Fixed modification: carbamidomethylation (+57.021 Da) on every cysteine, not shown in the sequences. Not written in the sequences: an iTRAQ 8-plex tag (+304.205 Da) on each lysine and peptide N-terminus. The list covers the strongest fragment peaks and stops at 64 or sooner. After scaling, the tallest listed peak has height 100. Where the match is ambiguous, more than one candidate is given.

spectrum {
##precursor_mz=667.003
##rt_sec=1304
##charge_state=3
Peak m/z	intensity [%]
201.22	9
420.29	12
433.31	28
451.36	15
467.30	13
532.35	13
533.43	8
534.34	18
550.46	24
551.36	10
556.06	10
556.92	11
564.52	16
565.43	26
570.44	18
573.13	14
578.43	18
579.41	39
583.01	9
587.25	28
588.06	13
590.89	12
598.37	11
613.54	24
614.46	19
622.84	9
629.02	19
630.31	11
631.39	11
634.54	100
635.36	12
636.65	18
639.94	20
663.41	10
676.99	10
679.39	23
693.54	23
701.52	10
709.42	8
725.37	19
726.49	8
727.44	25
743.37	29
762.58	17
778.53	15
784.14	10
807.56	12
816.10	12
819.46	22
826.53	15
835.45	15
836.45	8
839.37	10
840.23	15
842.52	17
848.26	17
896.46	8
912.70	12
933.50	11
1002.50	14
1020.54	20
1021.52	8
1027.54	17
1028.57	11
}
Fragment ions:
- y1 +K, 451.36
- y3 +EM[Dioxidation], 743.37
- y4 +V, 842.52
- y7 2+ +NSH, 590.89
- y9 2+ +GD, 676.99
- y11 2+ +VD, 784.14
- b1 +Q, 433.31
- b2 +V, 532.35
- b5 +DGD, 819.46
- b6 +N, 933.50
- b6 2+, 467.30
- b7 +S, 1020.54
- b8 2+ +H, 579.41
- b9 2+ +V, 629.02
- b10 2+ +E, 693.54
- b7-H2O, 1002.50
- b8-H2O 2+, 570.44
- b7 13C, 1021.52
ID: QVDGDNSHVEM[Dioxidation]K
Match confidence: probable, 90%
PTMs: dioxidation on M11 | Chemical formula: C68[13C]14H135N23[15N]2O30S | Theoretical neutral mass: 1997.9938 Da | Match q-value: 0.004 | Order taken from the database: G4-D5

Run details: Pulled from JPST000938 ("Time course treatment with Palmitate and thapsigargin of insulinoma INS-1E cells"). The specimen is from Rattus rattus. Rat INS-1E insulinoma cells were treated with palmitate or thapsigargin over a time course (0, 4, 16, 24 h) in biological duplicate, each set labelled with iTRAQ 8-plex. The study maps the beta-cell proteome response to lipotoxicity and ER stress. Recorded for this sample: material: INS-1E insulinoma cells; strain: INS-1E. The proteins underwent trypsin digestion. Instrument: LTQ Orbitrap Velos; fragmentation: CID. MS2 resolution: low (0.5 m/z tolerance).